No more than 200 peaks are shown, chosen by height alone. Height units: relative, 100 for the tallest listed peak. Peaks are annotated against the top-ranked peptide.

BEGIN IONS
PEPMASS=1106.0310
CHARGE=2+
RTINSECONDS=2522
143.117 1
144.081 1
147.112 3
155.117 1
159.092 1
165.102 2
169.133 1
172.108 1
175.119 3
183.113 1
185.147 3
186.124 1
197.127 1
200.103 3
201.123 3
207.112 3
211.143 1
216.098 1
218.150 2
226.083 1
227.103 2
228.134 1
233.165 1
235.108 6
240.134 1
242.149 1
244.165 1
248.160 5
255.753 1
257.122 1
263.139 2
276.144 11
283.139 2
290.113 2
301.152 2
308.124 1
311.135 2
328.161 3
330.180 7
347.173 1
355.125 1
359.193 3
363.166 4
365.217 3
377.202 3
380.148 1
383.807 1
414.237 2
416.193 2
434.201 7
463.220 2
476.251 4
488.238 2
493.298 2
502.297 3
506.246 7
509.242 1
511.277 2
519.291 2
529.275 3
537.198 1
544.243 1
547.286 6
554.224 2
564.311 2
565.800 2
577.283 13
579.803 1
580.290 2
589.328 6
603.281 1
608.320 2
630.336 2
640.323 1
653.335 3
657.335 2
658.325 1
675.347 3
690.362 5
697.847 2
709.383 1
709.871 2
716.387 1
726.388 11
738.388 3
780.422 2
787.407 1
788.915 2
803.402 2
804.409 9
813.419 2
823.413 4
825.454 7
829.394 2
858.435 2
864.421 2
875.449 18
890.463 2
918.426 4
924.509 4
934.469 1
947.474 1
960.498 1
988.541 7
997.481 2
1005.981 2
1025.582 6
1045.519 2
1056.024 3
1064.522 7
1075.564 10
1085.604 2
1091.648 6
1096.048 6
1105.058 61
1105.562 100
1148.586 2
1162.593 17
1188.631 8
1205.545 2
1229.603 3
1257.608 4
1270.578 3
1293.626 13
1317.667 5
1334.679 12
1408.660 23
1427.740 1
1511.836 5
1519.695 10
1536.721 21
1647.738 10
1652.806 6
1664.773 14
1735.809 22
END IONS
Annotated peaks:
147.11	y1
248.16	y2
377.20	y3
506.25	y4
577.28	y5
690.36	y6
804.41	y7
875.45	y8
988.54	y9
1075.56	y10
1162.59	y11
1293.63	y12
1408.66	y13
1536.72	y14
1664.77	y15
1735.81	y16
1005.98	y18(2+)
201.12	b2
476.25	b4
547.29	b5
675.35	b6
803.40	b7
918.43	b8
359.19	y3-H2O
488.24	y4-H2O
1519.70	y14-NH3
1647.74	y15-NH3
183.11	b2-H2O
330.18	b3-H2O
529.28	b5-H2O
657.34	b6-H2O
658.33	b6-NH3
519.29	a5
172.11	internal-QA-CO
200.10	internal-QA
207.11	internal-SF-CO
228.13	internal-NL
235.11	internal-SF
257.12	internal-QQ
328.16	internal-QAQ
347.17	internal-FQA
363.17	internal-SFQ
434.20	internal-SFQA
Peptide call: ISFQAQQDMSSIANLAEETK, near certain, 99%
PTMs: none; Formula: C93H151N25O35S; Calculated mass: 2210.0525 Da; Precursor error: -2.3 ppm; Share of listed intensity explained: 42%; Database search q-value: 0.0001; Measured neutral mass: 2210.047 Da; Stretches of unproven order: I1-S2, F3-Q4

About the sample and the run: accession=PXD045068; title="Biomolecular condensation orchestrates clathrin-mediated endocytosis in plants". Sample species: Arabidopsis thaliana. The sample: strain: PSB-D; material: cell suspension culture. The protease used was trypsin. Tandem mass spectra were obtained on Q Exactive.